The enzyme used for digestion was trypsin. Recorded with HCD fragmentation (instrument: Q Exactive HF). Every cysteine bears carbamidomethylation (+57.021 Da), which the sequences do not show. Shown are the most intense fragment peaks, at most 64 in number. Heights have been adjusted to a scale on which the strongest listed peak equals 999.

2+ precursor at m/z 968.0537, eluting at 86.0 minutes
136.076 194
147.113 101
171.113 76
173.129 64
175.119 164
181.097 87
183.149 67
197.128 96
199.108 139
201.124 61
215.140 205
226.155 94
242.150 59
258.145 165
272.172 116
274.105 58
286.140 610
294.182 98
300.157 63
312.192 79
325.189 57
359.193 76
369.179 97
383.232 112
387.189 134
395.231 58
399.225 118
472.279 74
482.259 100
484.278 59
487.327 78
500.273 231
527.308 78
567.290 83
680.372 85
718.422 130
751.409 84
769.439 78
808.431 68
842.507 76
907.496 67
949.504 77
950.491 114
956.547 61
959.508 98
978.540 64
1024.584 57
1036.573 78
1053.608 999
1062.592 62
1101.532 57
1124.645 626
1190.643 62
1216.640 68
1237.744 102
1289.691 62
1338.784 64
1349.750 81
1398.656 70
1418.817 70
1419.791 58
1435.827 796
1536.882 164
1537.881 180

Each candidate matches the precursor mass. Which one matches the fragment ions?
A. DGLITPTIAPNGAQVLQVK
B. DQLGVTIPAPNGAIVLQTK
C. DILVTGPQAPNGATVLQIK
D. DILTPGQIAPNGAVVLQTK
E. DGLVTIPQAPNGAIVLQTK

DGLITPTIAPNGAQVLQVK, option A. b and y ions matched: 15 for A, 2 for B, 2 for C, 2 for D and 3 for E.

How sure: 99%
Fragment matches:
147.113: y_1
487.327: y_4
842.507: y_8
956.547: y_9
1053.608: y_10
527.308: y_10 2+
1124.645: y_11
1237.744: y_12
1338.784: y_13
1435.827: y_14
718.422: y_14 2+
1536.882: y_15
286.140: b_3
399.225: b_4
500.273: b_5
1036.573: y_10-NH3
1418.817: y_14-NH3
482.259: b_5-H2O
680.372: b_7-H2O
258.145: a_3
472.279: a_5
171.113: int GL
181.097: int TP-H2O
197.128: int IT-H2O
199.108: int TP
215.140: int IT
242.150: int LQ
294.182: int ITP-H2O
300.157: int TPT
312.192: int ITP
383.232: int PTIA
567.290: int PNGAQV
1537.881: y_15 isotope